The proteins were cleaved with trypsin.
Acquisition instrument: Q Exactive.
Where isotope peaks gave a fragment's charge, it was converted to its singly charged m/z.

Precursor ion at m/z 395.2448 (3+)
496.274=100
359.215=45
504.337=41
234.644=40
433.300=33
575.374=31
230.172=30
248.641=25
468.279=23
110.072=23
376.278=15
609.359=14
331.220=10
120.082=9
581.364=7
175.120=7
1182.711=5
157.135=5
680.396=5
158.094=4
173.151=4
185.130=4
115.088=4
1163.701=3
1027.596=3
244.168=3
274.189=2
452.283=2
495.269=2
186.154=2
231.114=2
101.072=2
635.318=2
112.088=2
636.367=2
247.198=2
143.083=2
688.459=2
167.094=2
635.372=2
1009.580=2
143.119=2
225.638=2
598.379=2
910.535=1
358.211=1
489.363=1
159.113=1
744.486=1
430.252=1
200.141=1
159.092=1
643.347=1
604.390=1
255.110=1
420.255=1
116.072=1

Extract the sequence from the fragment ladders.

The precursor is at m/z 395.2448, its charge is 3+, and its neutral mass is 1182.713 Da.

Stepping through the y ions from the C-terminus, beginning from water plus a proton (19.018):
y1 376.278: +357.260 = K(+229.16)
y2 433.300: +57.022 = G
y3 504.337: +71.037 = A
y4 575.374: +71.037 = A
y5 688.459: +113.085 = L/I
How far from the last y ion to MH+? 495.26 = a gap that may be E + H, after taking off the terminal +229.16 (this step gives no order)

b ladder as read from the N-terminus, with a proton (1.007) as the base:
b1 359.215: +358.208 = E with the terminal +229.16
b2 496.274: +137.059 = H
b3 609.359: +113.085 = L/I
b4 680.396: +71.037 = A
MH+ - H2O - last b ion: 485.31 = a gap that may be K(+229.16) + Q (this step gives no order)

The peptide that matches is (+229.16)-EHLAAGK(+229.16), with a calculated mass of 1182.713 Da. The masses do not tell L from I, so that choice is not read from the ladders.

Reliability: very strong, 99%
Matched peaks:
496.274 b2
359.215 b1
504.337 y3
433.300 y2
575.374 y4
230.172 tag ion
248.641 b2^2+
468.279 a2
110.072 imm(H)
376.278 y1
609.359 b3
331.220 a1
581.364 a3
157.135 int LA-CO
680.396 b4
185.130 int LA
115.088 int AA-CO
143.083 int AA
688.459 y5